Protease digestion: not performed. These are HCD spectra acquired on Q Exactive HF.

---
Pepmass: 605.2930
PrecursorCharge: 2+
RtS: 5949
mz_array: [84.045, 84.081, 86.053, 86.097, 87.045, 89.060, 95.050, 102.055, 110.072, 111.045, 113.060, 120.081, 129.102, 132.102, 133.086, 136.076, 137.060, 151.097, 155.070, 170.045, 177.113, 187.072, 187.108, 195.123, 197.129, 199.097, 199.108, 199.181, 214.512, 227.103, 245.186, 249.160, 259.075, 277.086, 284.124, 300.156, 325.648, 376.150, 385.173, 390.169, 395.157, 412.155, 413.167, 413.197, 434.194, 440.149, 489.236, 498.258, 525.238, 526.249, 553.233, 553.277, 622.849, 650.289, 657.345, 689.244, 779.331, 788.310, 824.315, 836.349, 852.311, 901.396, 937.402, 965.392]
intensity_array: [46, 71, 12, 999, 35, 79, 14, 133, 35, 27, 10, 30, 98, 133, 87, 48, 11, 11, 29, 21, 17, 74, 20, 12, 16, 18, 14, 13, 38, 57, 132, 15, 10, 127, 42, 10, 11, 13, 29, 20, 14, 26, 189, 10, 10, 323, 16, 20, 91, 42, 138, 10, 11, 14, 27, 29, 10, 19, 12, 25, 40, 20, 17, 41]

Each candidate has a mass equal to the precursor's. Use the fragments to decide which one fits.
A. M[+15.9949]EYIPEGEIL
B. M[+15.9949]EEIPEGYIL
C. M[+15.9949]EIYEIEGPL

Answer: A
Ion types: b and y; matched: 10 for A, 4 for B and 5 for C.

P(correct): 0.99
Ion assignments: {"y1 +L": 132.10, "y2 +I": 245.19, "y6": 657.35, "b2 +M[+15.9949]E": 277.09, "b3 +Y": 440.15, "b4 +I": 553.23, "b5 +P": 650.29, "b6 +E": 779.33, "b7 +G": 836.35, "b8 +E": 965.39, "b2-H2O": 259.08, "b3-CH4SO": 376.15, "b4-CH4SO": 489.24, "b8-CH4SO": 901.40, "a3": 412.16, "a4": 525.24, "a8": 937.40, "int. EG": 187.07, "int. PE-CO": 199.11, "int. PE": 227.10, "int. PEG": 284.12, "int. GEI": 300.16, "int. PEGE": 413.17, "int. PEGEI": 526.25, "immonium E-H2O": 84.05, "immonium L/I": 86.10, "immonium E": 102.06, "immonium Y": 136.08}